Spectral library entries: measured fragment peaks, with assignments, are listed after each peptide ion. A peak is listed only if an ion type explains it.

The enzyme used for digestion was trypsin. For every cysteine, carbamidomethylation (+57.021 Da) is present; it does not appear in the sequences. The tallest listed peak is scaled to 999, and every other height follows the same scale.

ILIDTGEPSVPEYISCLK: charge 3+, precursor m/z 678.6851
• m/z = 147.115 intensity = 27 id = y1
• m/z = 199.177 intensity = 84 id = a2
• m/z = 227.176 intensity = 125 id = b2
• m/z = 288.120 intensity = 42 id = internal-TGE
• m/z = 420.221 intensity = 98 id = y3
• m/z = 455.288 intensity = 64 id = b4
• m/z = 507.256 intensity = 181 id = y4
• m/z = 620.345 intensity = 153 id = y5
• m/z = 646.839 intensity = 84 id = y11^2+
• m/z = 724.396 intensity = 56 id = b7-H2O
• m/z = 742.387 intensity = 305 id = b7
• m/z = 783.403 intensity = 462 id = y6
• m/z = 894.446 intensity = 70 id = y7-H2O
• m/z = 904.456 intensity = 42 id = y16^2+
• m/z = 908.474 intensity = 226 id = b9-H2O
• m/z = 912.449 intensity = 219 id = y7
• m/z = 926.477 intensity = 112 id = b9
• m/z = 1009.505 intensity = 999 id = y8
• m/z = 1108.559 intensity = 42 id = y9
• m/z = 1275.654 intensity = 42 id = y11-NH3
• m/z = 1292.652 intensity = 83 id = y11
Assignment confidence: 0.99

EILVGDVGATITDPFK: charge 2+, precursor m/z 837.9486
• m/z = 215.140 intensity = 897 id = a2
• m/z = 243.133 intensity = 999 id = b2
• m/z = 338.208 intensity = 861 id = b3-H2O
• m/z = 343.198 intensity = 224 id = internal-GATI
• m/z = 356.214 intensity = 937 id = b3
• m/z = 391.237 intensity = 330 id = y3
• m/z = 455.284 intensity = 330 id = b4
• m/z = 512.298 intensity = 165 id = b5
• m/z = 607.307 intensity = 498 id = y5
• m/z = 821.453 intensity = 280 id = y7
• m/z = 949.505 intensity = 540 id = y9
• m/z = 1050.573 intensity = 147 id = b11-H2O
• m/z = 1220.593 intensity = 442 id = y12
• m/z = 1319.695 intensity = 227 id = y13
Assignment confidence: 0.99